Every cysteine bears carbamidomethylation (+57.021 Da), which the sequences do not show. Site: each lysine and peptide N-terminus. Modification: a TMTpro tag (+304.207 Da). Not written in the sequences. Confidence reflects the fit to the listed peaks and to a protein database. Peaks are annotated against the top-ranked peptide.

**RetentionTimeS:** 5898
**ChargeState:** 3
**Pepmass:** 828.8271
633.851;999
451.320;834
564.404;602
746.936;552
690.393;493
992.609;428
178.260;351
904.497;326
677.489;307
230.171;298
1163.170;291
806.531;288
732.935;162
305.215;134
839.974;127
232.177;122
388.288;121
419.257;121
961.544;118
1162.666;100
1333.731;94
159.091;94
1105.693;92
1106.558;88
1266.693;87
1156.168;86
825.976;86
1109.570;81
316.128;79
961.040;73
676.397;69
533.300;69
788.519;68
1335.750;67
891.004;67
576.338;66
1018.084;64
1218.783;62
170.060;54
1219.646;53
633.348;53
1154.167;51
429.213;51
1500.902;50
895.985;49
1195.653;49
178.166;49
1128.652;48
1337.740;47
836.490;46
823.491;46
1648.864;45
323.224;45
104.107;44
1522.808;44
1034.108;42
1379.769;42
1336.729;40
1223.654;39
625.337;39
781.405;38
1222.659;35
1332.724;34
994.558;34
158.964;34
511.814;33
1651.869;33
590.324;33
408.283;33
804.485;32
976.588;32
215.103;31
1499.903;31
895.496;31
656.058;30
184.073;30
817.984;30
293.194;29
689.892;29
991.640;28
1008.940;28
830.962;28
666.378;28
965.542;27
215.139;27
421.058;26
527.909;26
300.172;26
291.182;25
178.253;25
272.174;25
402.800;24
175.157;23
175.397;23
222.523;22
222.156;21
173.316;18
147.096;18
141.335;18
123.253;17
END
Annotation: y1 (451.320); y2 (564.404); y3 (677.489); y4 (806.531); y5 (992.609); y6 (1105.693); y7 (1218.783); y11++ (976.588); b1 (419.257); b2 (533.300); b3 (590.324); b4++ (511.814); b5++ (576.338); b6 (1266.693); b6++ (633.851); b7 (1379.769); b7++ (690.393); b8++ (746.936); b9++ (839.974); b10++ (904.497); b11++ (961.040); y4-H2O (788.519); b6-NH3++ (625.337); b9-H2O++ (830.962); b10-H2O++ (895.496); b10-NH3++ (895.985); internal IW-CO (272.174); internal IW (300.172); internal WE (316.128); internal IWE (429.213); immonium W (159.091); tag ion (305.215); b11++ M+1 (961.544)
Rank 1: NNGKEDLIWEILK
Confidence: secure, 99%
PTMs: only the fixed ones
Molecular formula: C95[13C]21H189N21[15N]6O31
Theoretical neutral mass: 2483.4569 Da
Matched intensity: 62%
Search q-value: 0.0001
Protein match: Serotransferrin (Tf, Q921I1)
Organism: Mus musculus
Order taken from the database: none

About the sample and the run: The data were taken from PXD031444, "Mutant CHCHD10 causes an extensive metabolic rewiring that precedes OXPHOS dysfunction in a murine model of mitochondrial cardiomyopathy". Organism(s): Mus musculus. Sample details: material: heart. Proteins were proteolysed with trypsin. The mass spectrometer used was Orbitrap Fusion Lumos, with HCD as the fragmentation method.